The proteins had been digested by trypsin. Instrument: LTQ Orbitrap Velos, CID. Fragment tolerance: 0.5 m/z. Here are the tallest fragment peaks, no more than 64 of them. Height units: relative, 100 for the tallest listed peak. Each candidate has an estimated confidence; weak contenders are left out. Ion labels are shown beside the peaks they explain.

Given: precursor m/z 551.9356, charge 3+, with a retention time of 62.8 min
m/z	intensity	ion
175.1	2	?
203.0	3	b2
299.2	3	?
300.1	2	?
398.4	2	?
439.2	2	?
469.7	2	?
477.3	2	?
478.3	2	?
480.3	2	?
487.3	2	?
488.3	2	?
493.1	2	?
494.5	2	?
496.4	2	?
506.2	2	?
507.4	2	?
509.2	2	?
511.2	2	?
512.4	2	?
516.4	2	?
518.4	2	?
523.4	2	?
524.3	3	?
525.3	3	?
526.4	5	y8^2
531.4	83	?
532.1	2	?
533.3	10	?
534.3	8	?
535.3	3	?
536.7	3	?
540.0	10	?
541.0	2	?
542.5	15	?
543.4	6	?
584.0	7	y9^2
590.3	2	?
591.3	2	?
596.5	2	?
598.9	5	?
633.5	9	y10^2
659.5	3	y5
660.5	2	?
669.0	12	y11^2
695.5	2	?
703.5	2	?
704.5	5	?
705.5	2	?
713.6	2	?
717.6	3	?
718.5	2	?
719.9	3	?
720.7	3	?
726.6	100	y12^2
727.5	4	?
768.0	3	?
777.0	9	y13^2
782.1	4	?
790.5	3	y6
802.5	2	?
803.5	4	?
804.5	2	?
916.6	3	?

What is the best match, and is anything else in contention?
#1 TTDAVDNFMYHVLK [confident, 99%]

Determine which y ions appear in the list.
y5, y6, y8, y9, y10, y11, y12 and y13.